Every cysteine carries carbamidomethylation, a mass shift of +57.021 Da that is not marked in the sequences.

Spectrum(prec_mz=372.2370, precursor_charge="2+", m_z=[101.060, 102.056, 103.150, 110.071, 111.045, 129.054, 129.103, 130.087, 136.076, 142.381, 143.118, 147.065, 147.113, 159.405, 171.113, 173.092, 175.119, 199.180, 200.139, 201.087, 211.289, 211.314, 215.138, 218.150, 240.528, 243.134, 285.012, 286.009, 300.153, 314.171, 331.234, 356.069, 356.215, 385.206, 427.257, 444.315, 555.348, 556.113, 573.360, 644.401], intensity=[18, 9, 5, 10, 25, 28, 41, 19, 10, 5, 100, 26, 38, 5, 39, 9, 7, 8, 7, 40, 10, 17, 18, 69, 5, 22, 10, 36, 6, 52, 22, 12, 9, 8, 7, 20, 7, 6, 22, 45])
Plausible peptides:
  VAELIAK 0.99
Molecular formula: C34H62N8O10
Share of listed intensity explained: 70%
Bond coverage: 6 of 6
Protein match: Elongation factor Ts (tsf, Q0KA17)
Location: 96-102
Protein's organism: Cupriavidus necator
Neutral mass: 742.459 Da
Order not fixed by the main ion series: none
Peak labels: y1 = 147.113, y2 = 218.150, y3 = 331.234, y4 = 444.315, y5 = 573.360, y6 = 644.401, b2 = 171.113, b3 = 300.153, y1-18 = 129.103, y1-17 = 130.087, y2-18 = 200.139, y5-18 = 555.348, a2 = 143.118, internal AE-28 = 173.092, internal AE = 201.087, internal EL-28 = 215.138, internal EL = 243.134, internal AEL = 314.171, internal AELI = 427.257, immonium E = 102.056

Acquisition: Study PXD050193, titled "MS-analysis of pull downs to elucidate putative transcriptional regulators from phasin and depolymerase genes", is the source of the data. Taxon: Cupriavidus necator H16. Conditions of this sample: strain: Re2058/pCB113 (derived from H16); material: promoter pull-down eluate from crude protein extract; medium: mineral salts medium with canola oil and urea; treatment: promoter DNA pull-down. The sample was digested using trypsin. The mass spectrometer used for acquisition was Q Exactive HF. The peak lists were processed by MaxQuant, which moves fragments of known charge to their 1+ m/z.